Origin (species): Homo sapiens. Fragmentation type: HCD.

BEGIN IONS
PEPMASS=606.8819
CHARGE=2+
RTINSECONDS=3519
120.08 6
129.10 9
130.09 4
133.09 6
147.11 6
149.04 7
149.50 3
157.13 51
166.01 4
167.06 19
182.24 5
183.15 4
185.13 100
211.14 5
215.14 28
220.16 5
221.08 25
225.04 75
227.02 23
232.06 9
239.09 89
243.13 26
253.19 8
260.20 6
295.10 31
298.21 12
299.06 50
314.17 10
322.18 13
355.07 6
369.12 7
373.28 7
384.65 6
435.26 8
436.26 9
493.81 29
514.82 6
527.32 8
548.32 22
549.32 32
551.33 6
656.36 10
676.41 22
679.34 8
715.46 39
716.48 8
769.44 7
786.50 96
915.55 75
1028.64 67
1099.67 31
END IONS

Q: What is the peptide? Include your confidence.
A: IALEATQLLLK (0.99)

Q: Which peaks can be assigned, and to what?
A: y1+ +K = 147.11, y2+ +L = 260.20, y3+ +L = 373.28, y6+ +TQL = 715.46, y7+ +A = 786.50, y8+ +E = 915.55, y9+ +L = 1028.64, y9++ = 514.82, y10+ +A = 1099.67, b2+ +IA = 185.13, b3+ +L = 298.21, y1-H2O+ = 129.10, y1-NH3+ = 130.09, a2+ = 157.13, int(LE-CO) = 215.14, int(LE) = 243.13, int(ALE) = 314.17